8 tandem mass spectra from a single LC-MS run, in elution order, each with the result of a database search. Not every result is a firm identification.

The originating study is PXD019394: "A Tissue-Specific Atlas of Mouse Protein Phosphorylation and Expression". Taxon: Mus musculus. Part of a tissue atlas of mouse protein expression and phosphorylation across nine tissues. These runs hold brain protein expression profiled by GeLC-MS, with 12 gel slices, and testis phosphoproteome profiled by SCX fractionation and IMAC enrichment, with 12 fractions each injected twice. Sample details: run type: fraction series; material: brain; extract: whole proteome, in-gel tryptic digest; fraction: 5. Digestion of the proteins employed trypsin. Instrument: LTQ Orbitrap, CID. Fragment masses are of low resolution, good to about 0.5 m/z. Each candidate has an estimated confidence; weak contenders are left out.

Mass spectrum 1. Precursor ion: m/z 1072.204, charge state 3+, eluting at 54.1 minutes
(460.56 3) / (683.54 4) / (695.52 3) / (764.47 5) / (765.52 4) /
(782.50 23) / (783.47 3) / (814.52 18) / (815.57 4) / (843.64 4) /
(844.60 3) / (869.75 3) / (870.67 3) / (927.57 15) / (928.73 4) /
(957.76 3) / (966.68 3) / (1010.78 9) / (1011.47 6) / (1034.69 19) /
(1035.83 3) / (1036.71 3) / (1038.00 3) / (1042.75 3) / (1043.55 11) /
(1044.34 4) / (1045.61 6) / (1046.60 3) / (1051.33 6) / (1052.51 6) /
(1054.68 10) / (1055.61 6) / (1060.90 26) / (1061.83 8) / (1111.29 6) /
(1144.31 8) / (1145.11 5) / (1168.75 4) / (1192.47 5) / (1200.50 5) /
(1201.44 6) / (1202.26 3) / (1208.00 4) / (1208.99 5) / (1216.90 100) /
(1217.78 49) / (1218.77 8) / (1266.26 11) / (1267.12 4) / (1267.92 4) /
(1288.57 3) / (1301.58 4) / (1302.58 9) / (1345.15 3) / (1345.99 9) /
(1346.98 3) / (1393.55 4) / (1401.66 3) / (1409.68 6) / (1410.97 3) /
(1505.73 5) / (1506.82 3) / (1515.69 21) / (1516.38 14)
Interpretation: SPPDQSAVPNTPPSTPVKLEEDLPQEPTSR via the M+1 peak
Assignment confidence: 55%
Not ruled out: SPPDQSAVPN[+0.9840]TPPSTPVKLEEDLPQEPTSR (prob. 10%); SPPDQSAVPNTPPSTPVKLEEDLPQ[+0.9840]EPTSR (prob. 10%)
Fragment assignments (first sequence): y7 = 814.52 | y8 = 927.57 | y9 = 1042.75 | y15^2 = 869.75 | y19^2 = 1060.90 | y20^2 = 1111.29 | y22^2 = 1216.90 | y23^2 = 1266.26 | y28^2 = 1515.69 | y28^3 = 1010.78 | b7 = 683.54 | b8 = 782.50 | b13 = 1288.57 | b19^2 = 957.76 | b22^2 = 1144.31 | b8-H2O = 764.47 | b8 13C = 783.47 | y7 13C = 815.57 | y8 13C = 928.73

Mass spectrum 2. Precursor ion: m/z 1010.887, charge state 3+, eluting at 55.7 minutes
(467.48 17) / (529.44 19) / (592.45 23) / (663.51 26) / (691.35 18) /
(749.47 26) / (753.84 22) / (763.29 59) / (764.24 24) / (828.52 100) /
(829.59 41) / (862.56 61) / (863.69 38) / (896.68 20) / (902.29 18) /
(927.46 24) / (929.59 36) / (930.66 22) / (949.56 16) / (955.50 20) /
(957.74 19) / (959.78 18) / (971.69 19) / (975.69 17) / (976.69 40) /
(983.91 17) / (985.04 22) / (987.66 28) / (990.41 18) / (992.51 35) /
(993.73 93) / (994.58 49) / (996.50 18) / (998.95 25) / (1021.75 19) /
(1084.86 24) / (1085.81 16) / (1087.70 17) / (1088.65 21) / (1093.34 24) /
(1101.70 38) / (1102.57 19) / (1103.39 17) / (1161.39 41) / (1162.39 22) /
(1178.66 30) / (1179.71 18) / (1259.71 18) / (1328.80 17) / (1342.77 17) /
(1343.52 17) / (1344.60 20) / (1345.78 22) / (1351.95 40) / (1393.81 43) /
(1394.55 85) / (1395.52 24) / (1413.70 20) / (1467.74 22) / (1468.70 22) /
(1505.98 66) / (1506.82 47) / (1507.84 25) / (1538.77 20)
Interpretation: RGDHPWIPKPVQIPATSQ[+0.9840]PSQPVLGVPK
Assignment confidence: 45%
Not ruled out: RGDHPWIPKPVQ[+0.9840]IPATSQPSQPVLGVPK (prob. 10%); RGDHPWIPKPVQIPATSQPSQ[+0.9840]PVLGVPK (prob. 10%); RGDHPWIPKPVQIPATSQPSQPVLGVPK via the M+1 peak (prob. 10%)
Fragment assignments (first sequence): y10 = 1021.75 | y25^2 = 1351.95 | b6 = 749.47 | b7 = 862.56 | b9 = 1087.70 | b13^2 = 763.29 | b23^2 = 1259.71 | b26^2 = 1394.55 | b20-H2O^2 = 1088.65 | b7 13C = 863.69

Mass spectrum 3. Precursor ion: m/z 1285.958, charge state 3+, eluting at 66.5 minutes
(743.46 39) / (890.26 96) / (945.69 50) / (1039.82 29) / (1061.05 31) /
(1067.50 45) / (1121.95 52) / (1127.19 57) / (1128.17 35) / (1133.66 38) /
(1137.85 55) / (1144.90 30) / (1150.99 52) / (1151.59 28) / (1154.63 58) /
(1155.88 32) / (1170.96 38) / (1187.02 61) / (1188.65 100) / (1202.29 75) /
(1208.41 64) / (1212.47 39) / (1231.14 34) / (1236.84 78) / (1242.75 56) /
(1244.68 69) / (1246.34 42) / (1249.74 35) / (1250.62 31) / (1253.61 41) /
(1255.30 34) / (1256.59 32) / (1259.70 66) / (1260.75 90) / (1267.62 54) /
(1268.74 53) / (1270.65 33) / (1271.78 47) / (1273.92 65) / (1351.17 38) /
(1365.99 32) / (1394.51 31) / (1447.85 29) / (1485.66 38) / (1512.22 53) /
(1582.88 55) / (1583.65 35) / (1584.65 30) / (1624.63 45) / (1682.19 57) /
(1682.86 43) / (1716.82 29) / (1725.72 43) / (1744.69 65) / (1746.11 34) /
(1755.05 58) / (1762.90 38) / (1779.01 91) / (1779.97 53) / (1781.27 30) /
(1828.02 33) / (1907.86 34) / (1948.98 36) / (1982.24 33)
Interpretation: YEISPDKEYVLFSYNVEPVYQ[+0.9840]HSHTGYYVLSK
Assignment confidence: 30%
Not ruled out: YEISPDKEYVLFSYN[+0.9840]VEPVYQHSHTGYYVLSK (prob. 15%); YEISPDKEYVLFSYNVEPVYQHSHTGYYVLSK via the M+1 peak (prob. 15%)
Fragment assignments (first sequence): y9 = 1067.50 | y10 = 1154.63 | y14 = 1682.86 | y20^2 = 1187.02 | y23^2 = 1365.99 | y24^2 = 1447.85 | y25^2 = 1512.22 | y28^2 = 1682.19 | y29^2 = 1725.72 | b27^2 = 1624.63 | b30^3 = 1208.41 | y29-H2O^3 = 1144.90 | b14-H2O or y29-H2O^2 = 1716.82

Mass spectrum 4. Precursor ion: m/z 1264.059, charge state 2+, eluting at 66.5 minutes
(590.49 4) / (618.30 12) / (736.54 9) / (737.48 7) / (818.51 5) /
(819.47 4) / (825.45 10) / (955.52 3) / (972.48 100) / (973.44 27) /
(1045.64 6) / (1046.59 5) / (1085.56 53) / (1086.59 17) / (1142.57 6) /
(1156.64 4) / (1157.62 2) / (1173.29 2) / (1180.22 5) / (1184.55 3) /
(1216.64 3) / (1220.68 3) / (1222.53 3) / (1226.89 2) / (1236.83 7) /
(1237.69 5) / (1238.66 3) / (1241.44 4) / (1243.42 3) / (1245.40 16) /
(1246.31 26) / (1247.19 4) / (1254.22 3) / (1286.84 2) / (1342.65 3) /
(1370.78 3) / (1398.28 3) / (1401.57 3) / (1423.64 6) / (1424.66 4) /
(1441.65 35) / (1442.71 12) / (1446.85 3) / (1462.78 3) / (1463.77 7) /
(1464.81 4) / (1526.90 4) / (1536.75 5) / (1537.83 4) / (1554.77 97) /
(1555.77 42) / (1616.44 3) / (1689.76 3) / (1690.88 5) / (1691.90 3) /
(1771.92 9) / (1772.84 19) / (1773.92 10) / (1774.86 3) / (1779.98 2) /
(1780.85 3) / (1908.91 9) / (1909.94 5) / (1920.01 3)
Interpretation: FFSDC[+57.0215]LKEEVSVLPQEPEEDE via the M+1 peak
Assignment confidence: 85%
Not ruled out: n/a
Protein match: Inactive dipeptidyl peptidase 10 (Dpp10, Q6NXK7)
Taxon: Mus musculus
Fragment assignments: y5 = 618.30 | y8 = 972.48 | y9 = 1085.56 | y10 = 1184.55 | y12 = 1370.78 | b9 = 1156.64 | b11 = 1342.65 | b12 = 1441.65 | b13 = 1554.77 | b15 = 1779.98 | b16 = 1908.91 | b12-H2O = 1423.64 | b13-H2O = 1536.75 | y8 13C = 973.44 | y9 13C = 1086.59 | b9 13C = 1157.62 | b12 13C = 1442.71 | b13 13C = 1555.77 | b15 13C = 1780.85 | b16 13C = 1909.94

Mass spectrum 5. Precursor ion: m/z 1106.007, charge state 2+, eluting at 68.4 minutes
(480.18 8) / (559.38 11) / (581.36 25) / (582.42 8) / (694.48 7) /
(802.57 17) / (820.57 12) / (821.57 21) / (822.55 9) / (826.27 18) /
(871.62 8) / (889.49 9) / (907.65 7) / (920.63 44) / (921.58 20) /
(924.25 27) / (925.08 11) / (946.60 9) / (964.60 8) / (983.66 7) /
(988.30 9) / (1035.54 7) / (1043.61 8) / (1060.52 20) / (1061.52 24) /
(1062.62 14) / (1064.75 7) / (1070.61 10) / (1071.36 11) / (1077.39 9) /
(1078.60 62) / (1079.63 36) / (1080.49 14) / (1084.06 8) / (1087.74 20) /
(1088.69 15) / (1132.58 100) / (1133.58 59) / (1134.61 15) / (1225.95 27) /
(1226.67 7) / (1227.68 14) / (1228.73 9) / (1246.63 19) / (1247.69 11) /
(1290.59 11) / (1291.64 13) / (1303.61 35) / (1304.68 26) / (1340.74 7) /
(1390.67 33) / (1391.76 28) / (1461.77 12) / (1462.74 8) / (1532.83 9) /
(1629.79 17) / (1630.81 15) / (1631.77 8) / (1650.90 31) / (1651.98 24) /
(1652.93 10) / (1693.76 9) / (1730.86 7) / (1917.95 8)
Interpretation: TATMLC[+57.0215]AASGNPDPEITWFK via the M+1 peak
Assignment confidence: 65%
Not ruled out: TATMLC[+57.0215]AASGN[+0.9840]PDPEITWFK (prob. 20%)
Fragment assignments (first sequence): y3 = 480.18 | y4 = 581.36 | y5 = 694.48 | y7 = 920.63 | y8 = 1035.54 | y9 = 1132.58 | y10 = 1246.63 | y11 = 1303.61 | y12 = 1390.67 | y13 = 1461.77 | y14 = 1532.83 | b8 = 820.57 | b10 = 964.60 | b11 = 1078.60 | b13 = 1290.59 | b16 = 1629.79 | b17 = 1730.86 | b9-H2O = 889.49 | b11-H2O = 1060.52 | b11-NH3 = 1061.52 | y4 13C = 582.42 | y7 13C = 921.58 | b11-NH3 13C = 1062.62 | b11 13C = 1079.63 | y9 13C = 1133.58 | y10 13C = 1247.69 | y11 13C = 1304.68 | y12 13C = 1391.76 | y13 13C = 1462.74 | b16 13C = 1630.81

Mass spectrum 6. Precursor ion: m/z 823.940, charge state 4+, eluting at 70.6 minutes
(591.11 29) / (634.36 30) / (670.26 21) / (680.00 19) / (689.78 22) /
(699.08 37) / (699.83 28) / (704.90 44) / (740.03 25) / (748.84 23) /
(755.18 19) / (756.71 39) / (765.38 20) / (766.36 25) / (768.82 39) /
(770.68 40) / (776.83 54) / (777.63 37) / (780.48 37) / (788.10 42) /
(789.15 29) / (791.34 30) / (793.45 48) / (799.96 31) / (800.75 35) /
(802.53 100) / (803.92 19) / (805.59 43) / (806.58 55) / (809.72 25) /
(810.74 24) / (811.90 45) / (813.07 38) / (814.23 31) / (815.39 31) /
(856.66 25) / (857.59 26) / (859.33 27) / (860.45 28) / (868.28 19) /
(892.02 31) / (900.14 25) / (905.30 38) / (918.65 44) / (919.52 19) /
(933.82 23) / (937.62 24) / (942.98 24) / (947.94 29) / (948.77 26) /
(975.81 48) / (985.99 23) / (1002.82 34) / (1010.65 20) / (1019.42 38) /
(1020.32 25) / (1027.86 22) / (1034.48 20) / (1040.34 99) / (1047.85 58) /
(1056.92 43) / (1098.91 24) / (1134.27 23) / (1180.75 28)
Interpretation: KPHNKPSGVPGVSLLSPLSESPVEEFQYIR via the M+1 peak
Assignment confidence: 70%
Not ruled out: n/a
Fragment assignments: b15^2 = 756.71 | b16^2 = 799.96 | b21^2 = 1056.92 | b18^2 or b26^3 = 905.30 | y16^2 or b27^3 = 947.94 | y9 or b12-H2O = 1180.75

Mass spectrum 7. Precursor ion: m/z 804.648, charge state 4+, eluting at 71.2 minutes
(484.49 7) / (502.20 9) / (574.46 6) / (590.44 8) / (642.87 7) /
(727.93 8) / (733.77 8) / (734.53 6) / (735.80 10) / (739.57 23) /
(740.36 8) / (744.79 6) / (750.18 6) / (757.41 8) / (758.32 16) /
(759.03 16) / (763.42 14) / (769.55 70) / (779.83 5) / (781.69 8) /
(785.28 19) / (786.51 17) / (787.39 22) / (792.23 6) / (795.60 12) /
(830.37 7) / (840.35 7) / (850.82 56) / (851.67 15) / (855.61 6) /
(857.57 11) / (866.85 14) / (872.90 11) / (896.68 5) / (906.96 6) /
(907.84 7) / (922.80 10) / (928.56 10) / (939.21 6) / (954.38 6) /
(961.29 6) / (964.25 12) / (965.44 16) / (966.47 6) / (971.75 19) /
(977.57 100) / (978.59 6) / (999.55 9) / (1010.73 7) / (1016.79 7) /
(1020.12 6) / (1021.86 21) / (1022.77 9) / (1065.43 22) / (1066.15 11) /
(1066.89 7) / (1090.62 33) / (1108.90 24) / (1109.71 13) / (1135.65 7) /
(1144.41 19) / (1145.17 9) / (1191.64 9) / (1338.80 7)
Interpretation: WVNEAQEAASSDNIMVQ[+0.9840]YHALGLLYHVR
Assignment confidence: 65%
Not ruled out: WVNEAQEAASSDN[+0.9840]IMVQYHALGLLYHVR (prob. 15%)
Protein match: Coatomer subunit gamma-1 (Copg1, Q9QZE5)
Taxon: Mus musculus
Fragment assignments (first sequence): y4 = 574.46 | y7 = 857.57 | y12^2 = 735.80 | y14^2 = 850.82 | y15^2 = 907.84 | y17^2 = 1021.86 | y18^2 = 1065.43 | y19^2 = 1108.90 | y20^2 = 1144.41 | y21^3 = 787.39 | y26^3 = 977.57 | b8 = 928.56 | b9 = 999.55 | b14^2 = 758.32

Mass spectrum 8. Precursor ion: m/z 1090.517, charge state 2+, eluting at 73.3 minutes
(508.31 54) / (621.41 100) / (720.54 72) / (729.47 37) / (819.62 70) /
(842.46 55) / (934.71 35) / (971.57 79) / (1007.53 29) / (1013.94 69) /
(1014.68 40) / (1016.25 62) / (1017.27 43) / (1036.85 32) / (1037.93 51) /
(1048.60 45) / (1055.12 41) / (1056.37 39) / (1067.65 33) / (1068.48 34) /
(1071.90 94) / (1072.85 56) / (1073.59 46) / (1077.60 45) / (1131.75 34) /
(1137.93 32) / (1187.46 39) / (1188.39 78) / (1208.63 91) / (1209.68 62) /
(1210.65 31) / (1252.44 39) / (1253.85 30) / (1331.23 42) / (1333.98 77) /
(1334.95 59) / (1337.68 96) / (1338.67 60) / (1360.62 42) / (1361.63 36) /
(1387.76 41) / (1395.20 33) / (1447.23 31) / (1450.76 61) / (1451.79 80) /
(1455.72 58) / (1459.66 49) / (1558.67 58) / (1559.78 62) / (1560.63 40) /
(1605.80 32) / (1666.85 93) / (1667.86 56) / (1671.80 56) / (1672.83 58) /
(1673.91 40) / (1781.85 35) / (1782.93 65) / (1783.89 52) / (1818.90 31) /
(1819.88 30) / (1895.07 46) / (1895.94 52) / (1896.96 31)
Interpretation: HFIDSELEC[+57.0215]NDVVLFWR via the M+1 peak
Assignment confidence: 99%
Not ruled out: n/a
Fragment assignments: y3 = 508.31 | y4 = 621.41 | y5 = 720.54 | y6 = 819.62 | y7 = 934.71 | y8 = 1048.60 | y9 = 1208.63 | y10 = 1337.68 | y11 = 1450.76 | y13 = 1666.85 | y14 = 1781.85 | y15 = 1895.07 | b6 = 729.47 | b7 = 842.46 | b8 = 971.57 | b11 = 1360.62 | b12 = 1459.66 | b13 = 1558.67 | b14 = 1671.80 | b15 = 1818.90 | y9 13C = 1209.68 | y10 13C = 1338.67 | b11 13C = 1361.63 | b13 13C = 1559.78 | y13 13C = 1667.86 | b14 13C = 1672.83 | b15 13C = 1819.88 | y15 13C = 1895.94